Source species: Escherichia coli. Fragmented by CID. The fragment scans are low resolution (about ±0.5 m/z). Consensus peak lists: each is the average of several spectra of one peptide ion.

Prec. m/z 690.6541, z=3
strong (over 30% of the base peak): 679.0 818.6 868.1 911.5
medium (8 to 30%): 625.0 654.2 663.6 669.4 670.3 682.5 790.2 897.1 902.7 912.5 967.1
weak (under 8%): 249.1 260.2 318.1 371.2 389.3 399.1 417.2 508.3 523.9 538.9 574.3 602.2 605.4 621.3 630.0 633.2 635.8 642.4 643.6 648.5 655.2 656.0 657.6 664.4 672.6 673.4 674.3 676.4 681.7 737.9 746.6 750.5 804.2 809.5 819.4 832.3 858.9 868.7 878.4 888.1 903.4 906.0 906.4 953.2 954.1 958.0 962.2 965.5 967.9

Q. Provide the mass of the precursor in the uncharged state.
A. Computed: 2068.940 Da. Method: (m/z − 1.00728) × 3.

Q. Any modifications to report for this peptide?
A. Yes. Modification(s): oxidation on M1.

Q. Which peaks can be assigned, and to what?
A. 260.2 is y2 +LK, 625.0 is y11++, 682.5 is y12++ +D, 746.6 is y13++ +Q, 790.2 is y14++ +S, 818.6 is y15++ +G, 868.1 is y16++ +V, 911.5 is y17++ +S, 249.1 is b2 +M(+15.99)T, 906.0 is b17++, 642.4 is y5-H2O, 902.7 is y17-H2O++, 318.1 is b3-H2O, 897.1 is b17-H2O++, 643.6 is y5-H2O isotope

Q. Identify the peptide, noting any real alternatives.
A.
- M(+15.99)TSVGSQDTTGPMTRDELK | high

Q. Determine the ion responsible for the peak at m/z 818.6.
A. Peak m/z 818.6 -> y15++: the last 15 residues (GSQDTTGPMTRDELK), charge 2+.